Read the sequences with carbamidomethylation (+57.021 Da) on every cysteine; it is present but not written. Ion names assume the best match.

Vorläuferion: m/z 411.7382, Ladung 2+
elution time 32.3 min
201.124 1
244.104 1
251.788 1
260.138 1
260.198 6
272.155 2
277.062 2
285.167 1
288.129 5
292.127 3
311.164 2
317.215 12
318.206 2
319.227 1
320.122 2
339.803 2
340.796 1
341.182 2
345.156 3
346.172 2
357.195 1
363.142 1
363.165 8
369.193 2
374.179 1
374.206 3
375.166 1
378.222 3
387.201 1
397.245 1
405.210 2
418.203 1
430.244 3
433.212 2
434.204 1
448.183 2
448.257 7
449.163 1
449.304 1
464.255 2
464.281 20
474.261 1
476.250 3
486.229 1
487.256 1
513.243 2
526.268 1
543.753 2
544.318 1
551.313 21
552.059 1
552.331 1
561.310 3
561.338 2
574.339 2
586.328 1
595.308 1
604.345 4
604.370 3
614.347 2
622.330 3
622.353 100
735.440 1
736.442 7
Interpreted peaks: 201.124 (b(2)), 260.198 (y(2)), 292.127 (internal SFG), 317.215 (y(3)), 341.182 (b(4)-H2O), 363.165 (internal ASFG), 405.210 (internal SFGL), 464.281 (y(4)), 551.313 (y(5)), 604.345 (y(6)-H2O), 622.353 (y(6)), 735.440 (y(7))
Candidate: SLASFGLK
Match probability: 0.99
Other contenders: none close
Formula: C38H63N9O11
Calculated mass: 821.4647 Da
Mass error: -3.5 ppm
Matched intensity: 64%
Backbone bonds with an ion: 6 of 7
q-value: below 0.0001
Protein: Carbamoyl phosphate synthase large chain (carB, Q9A4D6)
Residues: 890-897
Protein's organism: Caulobacter vibrioides
Measured neutral mass: 821.462 Da
Cleavage: one end was not made by the enzyme
Order not shown by the fragments: L7-K8

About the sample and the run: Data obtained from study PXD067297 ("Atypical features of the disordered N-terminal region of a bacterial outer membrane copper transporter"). This one is from Caulobacter vibrioides NA1000. Experimental condition: strain: NA1000; medium: PYE. The protease used was trypsin. The instrument used was timsTOF Pro.